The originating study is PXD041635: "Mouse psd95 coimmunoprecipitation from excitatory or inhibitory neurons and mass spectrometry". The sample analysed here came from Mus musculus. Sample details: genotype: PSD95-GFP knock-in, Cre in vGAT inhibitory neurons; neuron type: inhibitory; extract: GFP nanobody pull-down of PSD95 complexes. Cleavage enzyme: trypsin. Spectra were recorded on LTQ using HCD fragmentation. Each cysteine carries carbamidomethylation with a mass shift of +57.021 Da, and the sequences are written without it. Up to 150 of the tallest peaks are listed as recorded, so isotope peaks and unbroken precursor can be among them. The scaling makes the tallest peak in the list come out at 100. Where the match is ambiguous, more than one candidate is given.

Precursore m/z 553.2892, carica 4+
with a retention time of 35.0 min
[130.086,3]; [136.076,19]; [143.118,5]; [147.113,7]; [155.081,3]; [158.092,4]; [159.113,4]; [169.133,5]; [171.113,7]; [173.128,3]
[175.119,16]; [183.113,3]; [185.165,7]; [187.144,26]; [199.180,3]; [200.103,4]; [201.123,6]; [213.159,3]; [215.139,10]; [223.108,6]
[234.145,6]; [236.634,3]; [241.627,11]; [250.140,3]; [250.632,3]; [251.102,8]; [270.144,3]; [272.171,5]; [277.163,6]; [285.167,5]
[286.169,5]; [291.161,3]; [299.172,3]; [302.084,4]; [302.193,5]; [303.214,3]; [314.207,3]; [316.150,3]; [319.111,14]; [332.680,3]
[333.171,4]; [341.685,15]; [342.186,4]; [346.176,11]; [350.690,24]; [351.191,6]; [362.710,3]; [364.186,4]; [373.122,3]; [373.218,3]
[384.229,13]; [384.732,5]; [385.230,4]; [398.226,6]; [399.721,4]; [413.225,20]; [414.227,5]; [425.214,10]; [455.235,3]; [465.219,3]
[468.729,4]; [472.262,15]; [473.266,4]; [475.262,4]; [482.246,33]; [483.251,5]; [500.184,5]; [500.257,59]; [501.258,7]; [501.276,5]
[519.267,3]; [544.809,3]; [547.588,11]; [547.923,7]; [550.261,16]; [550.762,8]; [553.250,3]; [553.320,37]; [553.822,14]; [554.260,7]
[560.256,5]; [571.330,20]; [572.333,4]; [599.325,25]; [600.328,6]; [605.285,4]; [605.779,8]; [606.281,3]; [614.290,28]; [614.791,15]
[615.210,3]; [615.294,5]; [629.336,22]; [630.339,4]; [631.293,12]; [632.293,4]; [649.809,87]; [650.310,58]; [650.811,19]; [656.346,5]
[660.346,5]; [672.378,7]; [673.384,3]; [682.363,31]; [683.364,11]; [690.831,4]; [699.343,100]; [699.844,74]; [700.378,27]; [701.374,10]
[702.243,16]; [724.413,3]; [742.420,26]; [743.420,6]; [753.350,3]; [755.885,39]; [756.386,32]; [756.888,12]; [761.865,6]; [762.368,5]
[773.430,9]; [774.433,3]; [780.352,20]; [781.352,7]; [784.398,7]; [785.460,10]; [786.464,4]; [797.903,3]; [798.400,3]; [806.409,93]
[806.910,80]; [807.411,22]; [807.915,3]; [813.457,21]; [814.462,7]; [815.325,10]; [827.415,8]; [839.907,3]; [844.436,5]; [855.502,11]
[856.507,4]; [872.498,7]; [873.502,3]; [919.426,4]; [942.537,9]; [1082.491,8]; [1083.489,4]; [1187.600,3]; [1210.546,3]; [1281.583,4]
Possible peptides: {"RAGQSVTIVAQYRPEEYSR": "99%"}
Mods: none; Precursor mass error: +1.7 ppm; Share of listed intensity explained: 75%; Protein match: Disks large homolog 3 (Dlg3, P70175); Protein's organism: Mus musculus; Measured neutral mass: 2209.128 Da
Peak assignments:
699.343 → y11(2+)
806.409 → y13(2+)
649.809 → y10(2+)
806.910 → y13(2+) isotope
699.844 → y11(2+) isotope
500.257 → b5
650.310 → y10(2+) isotope
755.885 → y12(2+)
482.246 → b5-H2O
756.386 → y12(2+) isotope
682.363 → b7-H2O
614.290 → y9(2+)
700.378 → b7
187.144 → internal TI-CO
599.325 → b6
350.690 → b7(2+)
629.336 → b12-NH3(2+)
807.411 → y13(2+) 2nd isotope
813.457 → b8
780.352 → y6
571.330 → a6
413.225 → b4
136.076 → Imm-Y
650.811 → y10(2+) 2nd isotope
550.261 → y8(2+)
175.119 → y1
472.262 → a5
614.791 → y9(2+) isotope
341.685 → b7-H2O(2+)
756.888 → y12(2+) 2nd isotope
241.627 → b5-H2O(2+)
683.364 → b7-H2O isotope
785.460 → a8
215.139 → internal TI
425.214 → y3
605.779 → y9-NH3(2+)
550.762 → y8(2+) isotope
251.102 → internal YS
1082.491 → y8-NH3
814.462 → b8 isotope
185.165 → internal IV-CO
171.113 → internal VA
501.258 → b5 isotope
672.378 → a7
781.352 → y6 isotope
398.226 → b8-H2O(2+)
600.328 → b6 isotope
223.108 → internal YS-CO
351.191 → b7(2+) isotope
201.123 → internal VT
615.294 → y9(2+) 2nd isotope
483.251 → b5-H2O isotope
143.118 → internal VA-CO
285.167 → b3
414.227 → b4 isotope
468.729 → y7(2+)
1281.583 → y10-NH3
200.103 → internal AQ
919.426 → y7-NH3
473.266 → a5 isotope
605.285 → y9-H2O(2+)
385.230 → a4
1083.489 → y8-NH3 isotope
342.186 → b7-H2O(2+) isotope
690.831 → y11-NH3(2+)
786.464 → a8 isotope
158.092 → y1-NH3
572.333 → a6 isotope
314.207 → internal VTI
606.281 → y9-NH3(2+) isotope
213.159 → internal IV
673.384 → a7 isotope
1210.546 → y9-NH3
798.400 → y13-NH3(2+) isotope
183.113 → internal VT-H2O
173.128 → internal VT-CO
807.915 → y13(2+) 3rd isotope
250.632 → b5(2+)
519.267 → internal AQYR
797.903 → y13-NH3(2+)
299.172 → internal VAQ
291.161 → b6-H2O(2+)